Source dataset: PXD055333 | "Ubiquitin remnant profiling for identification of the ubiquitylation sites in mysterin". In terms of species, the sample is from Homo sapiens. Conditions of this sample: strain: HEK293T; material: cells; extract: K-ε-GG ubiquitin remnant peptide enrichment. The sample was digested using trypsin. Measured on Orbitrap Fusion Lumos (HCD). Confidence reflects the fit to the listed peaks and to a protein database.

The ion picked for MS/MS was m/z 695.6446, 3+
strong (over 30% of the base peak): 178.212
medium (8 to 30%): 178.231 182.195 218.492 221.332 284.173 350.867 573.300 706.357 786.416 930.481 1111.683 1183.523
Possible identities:
1. GVYQFC(cam)FSNEFSTFSHK, 60%
Labelled peaks:
m/z 1183.523: y10
m/z 706.357: y6
m/z 284.173: y2